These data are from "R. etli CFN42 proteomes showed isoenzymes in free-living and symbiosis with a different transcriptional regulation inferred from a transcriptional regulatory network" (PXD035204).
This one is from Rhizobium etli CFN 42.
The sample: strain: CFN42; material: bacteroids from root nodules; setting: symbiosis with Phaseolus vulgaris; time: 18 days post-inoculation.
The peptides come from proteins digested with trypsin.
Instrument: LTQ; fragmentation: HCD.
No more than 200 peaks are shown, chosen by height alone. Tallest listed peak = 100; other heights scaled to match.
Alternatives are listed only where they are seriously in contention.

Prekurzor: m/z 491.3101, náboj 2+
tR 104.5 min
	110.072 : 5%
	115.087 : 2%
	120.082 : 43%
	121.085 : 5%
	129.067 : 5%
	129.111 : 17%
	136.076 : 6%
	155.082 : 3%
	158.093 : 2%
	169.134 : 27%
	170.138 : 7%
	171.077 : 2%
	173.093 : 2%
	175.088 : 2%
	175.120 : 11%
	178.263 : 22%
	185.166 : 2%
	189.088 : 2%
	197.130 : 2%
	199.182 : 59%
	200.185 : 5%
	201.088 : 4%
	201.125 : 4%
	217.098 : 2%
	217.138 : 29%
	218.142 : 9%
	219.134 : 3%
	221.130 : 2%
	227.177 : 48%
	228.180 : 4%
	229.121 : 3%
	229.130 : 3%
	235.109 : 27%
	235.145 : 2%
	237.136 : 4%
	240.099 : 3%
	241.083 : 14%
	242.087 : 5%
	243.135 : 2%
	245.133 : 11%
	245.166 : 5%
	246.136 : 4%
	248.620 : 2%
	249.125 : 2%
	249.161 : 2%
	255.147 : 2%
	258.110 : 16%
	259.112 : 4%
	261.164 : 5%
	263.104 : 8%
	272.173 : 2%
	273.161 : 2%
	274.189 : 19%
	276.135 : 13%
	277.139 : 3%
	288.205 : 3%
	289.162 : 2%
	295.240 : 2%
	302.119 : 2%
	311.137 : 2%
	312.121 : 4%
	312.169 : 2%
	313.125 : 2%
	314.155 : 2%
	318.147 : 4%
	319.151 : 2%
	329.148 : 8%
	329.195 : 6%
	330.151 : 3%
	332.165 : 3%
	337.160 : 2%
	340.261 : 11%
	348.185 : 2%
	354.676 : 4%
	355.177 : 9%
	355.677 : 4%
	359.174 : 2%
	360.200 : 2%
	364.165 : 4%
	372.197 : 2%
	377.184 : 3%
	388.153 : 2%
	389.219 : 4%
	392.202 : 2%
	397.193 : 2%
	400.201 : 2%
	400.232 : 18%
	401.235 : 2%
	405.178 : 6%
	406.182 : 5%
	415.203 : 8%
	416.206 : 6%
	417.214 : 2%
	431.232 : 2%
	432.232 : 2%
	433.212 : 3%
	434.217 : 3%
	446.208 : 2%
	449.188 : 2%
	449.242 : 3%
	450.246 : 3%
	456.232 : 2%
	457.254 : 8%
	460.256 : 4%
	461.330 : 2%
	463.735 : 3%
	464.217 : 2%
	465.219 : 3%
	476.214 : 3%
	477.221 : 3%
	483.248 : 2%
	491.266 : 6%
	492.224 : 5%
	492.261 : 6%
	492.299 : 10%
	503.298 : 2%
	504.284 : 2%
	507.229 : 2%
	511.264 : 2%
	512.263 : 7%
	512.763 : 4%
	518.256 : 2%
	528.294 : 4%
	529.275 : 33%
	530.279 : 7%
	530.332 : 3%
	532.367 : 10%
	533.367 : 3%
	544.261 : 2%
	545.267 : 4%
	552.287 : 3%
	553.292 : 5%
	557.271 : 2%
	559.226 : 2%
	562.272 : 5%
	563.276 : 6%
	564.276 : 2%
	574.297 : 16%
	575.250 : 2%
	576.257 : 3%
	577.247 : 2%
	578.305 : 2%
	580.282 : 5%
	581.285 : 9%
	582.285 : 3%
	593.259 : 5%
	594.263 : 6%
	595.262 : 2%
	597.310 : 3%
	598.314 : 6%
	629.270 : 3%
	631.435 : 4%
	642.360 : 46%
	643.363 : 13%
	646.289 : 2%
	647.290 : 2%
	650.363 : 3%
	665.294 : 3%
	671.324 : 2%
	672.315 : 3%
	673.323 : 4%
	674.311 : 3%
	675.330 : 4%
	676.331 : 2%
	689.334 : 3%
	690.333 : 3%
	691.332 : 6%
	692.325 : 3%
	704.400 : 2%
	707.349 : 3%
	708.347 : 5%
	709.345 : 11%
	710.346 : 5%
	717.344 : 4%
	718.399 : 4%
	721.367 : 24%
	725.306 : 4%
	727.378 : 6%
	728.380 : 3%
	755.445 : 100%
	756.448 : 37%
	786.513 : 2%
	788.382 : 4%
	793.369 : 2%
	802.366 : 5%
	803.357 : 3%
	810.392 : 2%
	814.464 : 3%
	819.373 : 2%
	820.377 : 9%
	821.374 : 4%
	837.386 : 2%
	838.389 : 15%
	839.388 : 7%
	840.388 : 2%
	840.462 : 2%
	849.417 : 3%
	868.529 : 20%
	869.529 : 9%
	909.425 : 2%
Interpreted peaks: 158.093 = y1-NH3; 175.120 = y1; 199.182 = a2; 200.185 = a2 isotope; 227.177 = b2; 228.180 = b2 isotope; 240.099 = int(EAG-H2O); 255.147 = y2-NH3; 258.110 = int(EAG); 259.112 = int(EAG) isotope; 272.173 = y2; 312.169 = y3-NH3; 329.195 = y3; 340.261 = b3; 400.232 = y4; 401.235 = y4 isotope; 511.264 = y5-H2O; 529.275 = y5; 530.279 = y5 isotope; 642.360 = y6; 643.363 = y6 isotope; 755.445 = y7; 756.448 = y7 isotope; 868.529 = y8; 869.529 = y8 isotope
ID: ILLIEAGPR - almost certain, 99%
Modifications: none; Molecular formula: C45H80N12O12; Theoretical neutral mass: 980.6019 Da; Share of listed intensity explained: 35%; Cleavages seen: 8 of 8; Precursor neutral mass: 980.606 Da; Residues whose order the peaks leave open: none
Probable co-eluting peptide: DFFNADVR (2+), giving 263.104 = b2; 274.189 = y2; 389.219 = y3; 460.256 = y4; 574.297 = y5; 721.367 = y6